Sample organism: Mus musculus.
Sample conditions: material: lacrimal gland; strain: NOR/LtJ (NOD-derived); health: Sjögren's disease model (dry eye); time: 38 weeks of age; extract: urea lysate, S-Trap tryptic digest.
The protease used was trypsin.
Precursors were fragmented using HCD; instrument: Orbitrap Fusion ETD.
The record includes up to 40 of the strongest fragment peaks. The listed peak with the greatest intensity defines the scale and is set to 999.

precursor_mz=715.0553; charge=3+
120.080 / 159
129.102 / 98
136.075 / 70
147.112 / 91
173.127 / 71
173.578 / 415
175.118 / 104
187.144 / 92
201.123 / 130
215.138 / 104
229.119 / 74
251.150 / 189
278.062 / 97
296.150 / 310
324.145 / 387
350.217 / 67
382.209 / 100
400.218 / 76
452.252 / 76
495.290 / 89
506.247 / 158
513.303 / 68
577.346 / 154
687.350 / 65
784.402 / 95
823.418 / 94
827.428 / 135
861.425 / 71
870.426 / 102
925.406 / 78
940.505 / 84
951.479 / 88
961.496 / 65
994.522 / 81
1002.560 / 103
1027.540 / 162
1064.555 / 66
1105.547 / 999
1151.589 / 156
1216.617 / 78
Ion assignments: y1 +K (147.112); y7 (827.428); y8 +L (940.505); y9 +S (1027.540); b2 +LH (251.150); b3 +V (350.217); b6 +VGA (577.346); y1-H2O (129.102)
Shortlist:
- LHVVGAPGGQSLSLSLDDLHK, probability 0.90
Modifications: none; Molecular formula: C94H155N27O30; Theoretical neutral mass: 2142.1433 Da; Matched intensity: 17%; Bonds covered: 7 of 20; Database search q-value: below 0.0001; Protein: Sulfite oxidase, mitochondrial (Suox, Q8R086); Location: 233-253